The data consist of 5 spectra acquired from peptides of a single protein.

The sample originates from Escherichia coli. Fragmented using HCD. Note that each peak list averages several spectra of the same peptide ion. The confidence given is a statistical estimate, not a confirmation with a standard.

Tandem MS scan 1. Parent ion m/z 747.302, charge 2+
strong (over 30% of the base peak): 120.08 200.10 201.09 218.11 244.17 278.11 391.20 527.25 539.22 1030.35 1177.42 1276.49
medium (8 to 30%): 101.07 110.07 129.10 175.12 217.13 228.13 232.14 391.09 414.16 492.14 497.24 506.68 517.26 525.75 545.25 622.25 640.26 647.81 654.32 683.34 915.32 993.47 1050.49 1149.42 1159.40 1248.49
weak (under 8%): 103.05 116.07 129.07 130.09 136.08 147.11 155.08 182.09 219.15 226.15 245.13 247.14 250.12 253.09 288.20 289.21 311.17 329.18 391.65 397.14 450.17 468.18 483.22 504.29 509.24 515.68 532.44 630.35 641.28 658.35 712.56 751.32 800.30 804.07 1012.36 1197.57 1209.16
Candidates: {"HDGSAATC[+57.0215]DDFVQA": "almost certain"}
Annotated peaks: imm Q 101.07, imm H 110.07, imm F 120.08, y2-H2O 200.10, y2-NH3 201.09, y2 218.11, int FV-CO 219.15, int VQ 228.13, int FV 247.14, b2 253.09, int C[+57.0215]DD 391.09, b8-H2O^2+ 391.65, b4 397.14, b5-H2O 450.17, b5 468.18, int TC[+57.0215]DD 492.14, b10-H2O^2+ 506.68, b10^2+ 515.68, b6 539.22, b7-H2O 622.25, b7 640.26, b8 800.30, b9 915.32, b10-H2O 1012.36, b10 1030.35, a11 1149.42, b11-H2O 1159.40, b11 1177.42, a12 1248.49, b12 1276.49

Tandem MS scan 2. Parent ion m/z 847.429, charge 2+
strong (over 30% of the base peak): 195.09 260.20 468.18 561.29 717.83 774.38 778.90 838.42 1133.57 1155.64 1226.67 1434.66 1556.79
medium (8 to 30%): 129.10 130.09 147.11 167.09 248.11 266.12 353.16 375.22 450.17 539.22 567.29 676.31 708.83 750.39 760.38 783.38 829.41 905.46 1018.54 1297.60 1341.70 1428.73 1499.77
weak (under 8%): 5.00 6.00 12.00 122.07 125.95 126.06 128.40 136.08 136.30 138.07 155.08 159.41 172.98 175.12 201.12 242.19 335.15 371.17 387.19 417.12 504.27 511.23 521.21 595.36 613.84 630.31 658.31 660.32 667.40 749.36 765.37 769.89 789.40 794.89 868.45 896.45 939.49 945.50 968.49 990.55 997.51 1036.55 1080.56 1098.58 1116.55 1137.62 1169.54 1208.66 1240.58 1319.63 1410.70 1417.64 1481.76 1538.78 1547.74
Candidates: {"HGASDAPLRLN[+0.9840]GEDLK": "almost certain"}
Annotated peaks: y1-H2O 129.10, y1-NH3 130.09, y1 147.11, a2 167.09, b2 195.09, y2-H2O 242.19, b3-H2O 248.11, y2 260.20, b3 266.12, b4-H2O 335.15, b4 353.16, y3 375.22, int N[+0.9840]GED 417.12, b5-H2O 450.17, b5 468.18, y4 504.27, a6 511.23, b6-H2O 521.21, b6 539.22, y5 561.29, b11^2+ 567.29, int PLRLN[+0.9840] 595.36, y11^2+ 613.84, y6-H2O 658.31, b13^2+ 660.32, y6 676.31, b14-H2O^2+ 708.83, b14^2+ 717.83, b8 749.36, y14^2+ 750.39, b15-H2O^2+ 765.37, y15-H2O^2+ 769.89, b15^2+ 774.38, y15^2+ 778.90, y7 789.40, precursor-H2O^2+ 838.42, b9 905.46, y8 945.50, a10 990.55, b10 1018.54, b11-NH3 1116.55, b11 1133.57, y10-H2O 1137.62, y10 1155.64, y11-H2O 1208.66, y11 1226.67, b13 1319.63, y12 1341.70, b14-NH3 1417.64, y13 1428.73, b14 1434.66, y14-H2O 1481.76, y14 1499.77, y15-H2O 1538.78, b15 1547.74, y15 1556.79

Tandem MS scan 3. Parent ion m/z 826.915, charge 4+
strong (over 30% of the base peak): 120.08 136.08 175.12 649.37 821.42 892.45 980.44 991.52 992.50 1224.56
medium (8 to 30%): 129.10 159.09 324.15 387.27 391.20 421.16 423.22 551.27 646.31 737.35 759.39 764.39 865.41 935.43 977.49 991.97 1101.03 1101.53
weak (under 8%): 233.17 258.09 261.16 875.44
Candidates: {"HWVQWQDPFPKPC[+57.0215]YLFALVAGDFDVLR": "almost certain"}
Annotated peaks: imm F 120.08, imm Y 136.08, imm W 159.09, y1 175.12, int LF-CO 233.17, int PC[+57.0215] 258.09, int LF 261.16, b2 324.15, y3 387.27, int PC[+57.0215]Y 421.16, b3 423.22, b4 551.27, int PKPC[+57.0215]Y 646.31, y5 649.37, b5 737.35, int PKPC[+57.0215]YL 759.39, y6 764.39, y7 821.42, b6 865.41, y8 892.45, b14^2+ 935.43, b7 980.44, y9 991.52, b15^2+ 991.97, b17^2+ 1101.03, b17^2+ isotope 1101.53, b9 1224.56

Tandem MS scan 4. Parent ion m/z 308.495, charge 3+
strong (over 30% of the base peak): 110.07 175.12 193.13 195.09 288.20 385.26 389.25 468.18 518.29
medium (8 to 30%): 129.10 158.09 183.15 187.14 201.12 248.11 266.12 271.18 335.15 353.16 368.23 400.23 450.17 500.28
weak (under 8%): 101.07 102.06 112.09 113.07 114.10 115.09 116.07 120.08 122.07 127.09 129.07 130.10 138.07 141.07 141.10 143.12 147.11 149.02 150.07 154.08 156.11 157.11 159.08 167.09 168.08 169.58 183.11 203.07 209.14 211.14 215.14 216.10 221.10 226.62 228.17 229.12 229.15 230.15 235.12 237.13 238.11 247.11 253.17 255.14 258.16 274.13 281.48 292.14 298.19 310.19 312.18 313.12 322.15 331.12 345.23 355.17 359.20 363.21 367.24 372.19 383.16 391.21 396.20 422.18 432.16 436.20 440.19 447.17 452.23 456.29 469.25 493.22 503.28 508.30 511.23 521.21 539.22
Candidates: {"HGASDAPLR": "almost certain"}
Annotated peaks: int GA-CO 101.07, imm H 110.07, imm R-NH3 112.09, int GA 129.07, int AS-H2O 141.07, y1-H2O 157.11, y1-NH3 158.09, int AS 159.08, a2 167.09, b4-H2O^2+ 168.08, y1 175.12, int PL-CO 183.15, y3^2+ 193.13, b2 195.09, int SD 203.07, int PL 211.14, int GAS 216.10, b3-H2O 248.11, b3 266.12, y2-NH3 271.18, y2 288.20, int GASD 331.12, b4-H2O 335.15, b4 353.16, y3-H2O 367.24, y3-NH3 368.23, y3 385.26, a5 440.19, b5-H2O 450.17, y4 456.29, b5 468.18, a6 511.23, b6-H2O 521.21, b6 539.22

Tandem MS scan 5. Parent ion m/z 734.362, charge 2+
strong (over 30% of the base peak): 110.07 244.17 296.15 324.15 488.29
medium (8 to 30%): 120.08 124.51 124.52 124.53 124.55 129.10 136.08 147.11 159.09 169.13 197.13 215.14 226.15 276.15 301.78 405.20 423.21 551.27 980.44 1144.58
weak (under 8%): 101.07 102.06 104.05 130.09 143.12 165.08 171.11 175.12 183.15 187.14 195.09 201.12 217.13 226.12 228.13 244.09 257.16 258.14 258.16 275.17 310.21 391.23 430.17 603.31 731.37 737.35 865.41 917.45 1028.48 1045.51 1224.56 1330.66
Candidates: {"HWVQWQDPFPK": "almost certain"}
Annotated peaks: imm Q 101.07, imm H 110.07, imm F 120.08, y1-H2O 129.10, y1-NH3 130.09, y1 147.11, imm W 159.09, y2-H2O 226.15, int VQ 228.13, int QD 244.09, y2 244.17, a2 296.15, b2 324.15, y3 391.23, b3-H2O 405.20, b3 423.21, int WQD 430.17, y4 488.29, b4 551.27, y5 603.31, y6 731.37, b5 737.35, b6 865.41, y7 917.45, b7 980.44, y8-NH3 1028.48, y8 1045.51, y9 1144.58, b9 1224.56, y10 1330.66

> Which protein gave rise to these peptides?
Aminopeptidase N (pepN, P04825).

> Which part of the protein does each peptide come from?
HGASDAPLR (45-53), HGASDAPLRLNGEDLK (45-60), HWVQWQDPFPK (172-182), HWVQWQDPFPKPCYLFALVAGDFDVLR (172-198), HDGSAATCDDFVQA (411-424).

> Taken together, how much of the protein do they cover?
Covered residues: 57/870 (7%).